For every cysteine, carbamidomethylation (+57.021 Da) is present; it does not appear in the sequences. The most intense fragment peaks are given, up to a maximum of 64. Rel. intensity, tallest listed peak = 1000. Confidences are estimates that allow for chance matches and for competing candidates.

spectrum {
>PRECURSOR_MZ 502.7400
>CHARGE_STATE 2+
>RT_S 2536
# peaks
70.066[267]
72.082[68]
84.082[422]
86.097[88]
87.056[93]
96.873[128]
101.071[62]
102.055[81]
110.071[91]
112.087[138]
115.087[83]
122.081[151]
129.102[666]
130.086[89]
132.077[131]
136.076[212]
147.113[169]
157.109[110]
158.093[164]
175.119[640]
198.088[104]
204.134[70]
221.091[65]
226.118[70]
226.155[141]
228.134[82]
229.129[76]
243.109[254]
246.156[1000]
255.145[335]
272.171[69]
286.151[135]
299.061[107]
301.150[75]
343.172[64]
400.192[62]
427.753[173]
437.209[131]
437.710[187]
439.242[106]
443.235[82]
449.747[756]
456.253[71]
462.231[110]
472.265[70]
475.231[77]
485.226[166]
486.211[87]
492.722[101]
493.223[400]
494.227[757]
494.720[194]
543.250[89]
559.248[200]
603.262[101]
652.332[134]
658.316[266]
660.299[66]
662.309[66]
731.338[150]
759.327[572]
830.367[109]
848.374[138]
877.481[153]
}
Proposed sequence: RGEAESEAR
Match confidence: near certain, 98%
Elemental formula: C38H65N15O17
Monoisotopic mass: 1003.4683 Da
Precursor mass error: -2.8 ppm
Backbone bonds with an ion: 5 of 8
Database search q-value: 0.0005
Peptide ends: one end was not made by the enzyme
What each peak is:
| m/z | ion |
|---|---|
| 102.055 | imm(E) |
| 112.087 | imm(R-NH3) |
| 157.109 | y1-H2O |
| 158.093 | y1-NH3 |
| 175.119 | y1 |
| 229.129 | y2-NH3 |
| 246.156 | y2 |
| 343.172 | b3 |
| 462.231 | y4 |
| 494.227 | parent-NH3++ |
| 543.250 | b5 |
| 662.309 | y6 |
| 759.327 | b7 |
| 830.367 | b8 |
| 848.374 | y8 |

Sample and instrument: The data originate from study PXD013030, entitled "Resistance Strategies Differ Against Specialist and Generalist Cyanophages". Sample details: organism: Synechococcus; treatment: cyanophage infection. The protease here was trypsin. Which instrument and fragmentation? Q Exactive and HCD.